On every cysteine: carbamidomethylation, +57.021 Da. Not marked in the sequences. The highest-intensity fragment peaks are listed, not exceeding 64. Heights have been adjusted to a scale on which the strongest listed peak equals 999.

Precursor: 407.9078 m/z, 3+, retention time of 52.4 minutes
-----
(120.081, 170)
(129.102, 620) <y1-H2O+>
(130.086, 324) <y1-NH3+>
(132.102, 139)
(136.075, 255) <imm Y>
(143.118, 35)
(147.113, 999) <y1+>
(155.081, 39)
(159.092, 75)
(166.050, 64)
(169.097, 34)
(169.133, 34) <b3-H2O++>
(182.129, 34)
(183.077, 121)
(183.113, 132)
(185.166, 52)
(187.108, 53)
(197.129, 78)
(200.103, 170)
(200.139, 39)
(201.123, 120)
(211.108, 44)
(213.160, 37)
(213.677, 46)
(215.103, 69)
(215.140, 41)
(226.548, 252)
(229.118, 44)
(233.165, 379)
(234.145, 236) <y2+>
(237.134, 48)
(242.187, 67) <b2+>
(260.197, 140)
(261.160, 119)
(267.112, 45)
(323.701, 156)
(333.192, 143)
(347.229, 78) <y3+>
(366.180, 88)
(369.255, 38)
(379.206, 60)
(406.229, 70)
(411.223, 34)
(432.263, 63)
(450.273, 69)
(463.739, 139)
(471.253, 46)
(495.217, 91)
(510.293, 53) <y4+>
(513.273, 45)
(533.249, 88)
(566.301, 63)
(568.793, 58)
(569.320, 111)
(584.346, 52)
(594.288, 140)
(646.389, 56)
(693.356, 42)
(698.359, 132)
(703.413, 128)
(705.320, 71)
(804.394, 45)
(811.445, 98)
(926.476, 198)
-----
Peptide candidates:
#1 IKLVEEYLSK (99%)
Mods: none
Molecular formula: C57H96N12O17
Theoretical neutral mass: 1220.7016 Da
Error: -0.1 ppm
Matched intensity: 35%
Cleavages seen: 5 of 9
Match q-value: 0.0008
Protein: Methylase of chemotaxis methyl-accepting protein (Ferpe_1326, H9UD10)
Species: Fervidobacterium pennivorans
Measured neutral mass: 1220.702 Da
Another precursor seems to contribute: AQVDLEHVWK [z=3] - 200.103 is b2+; 333.192 is y2+; 432.263 is y3+; 569.320 is y4+; 698.359 is y5+; 811.445 is y6+; 926.476 is y7+

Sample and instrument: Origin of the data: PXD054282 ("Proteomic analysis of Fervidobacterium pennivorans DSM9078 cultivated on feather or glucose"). Species: Fervidobacterium pennivorans DSM 9078. Sample details: strain: DSM 9078; genome: CP003260. The proteins underwent trypsin digestion. Note that the instrument was Orbitrap Exploris 480.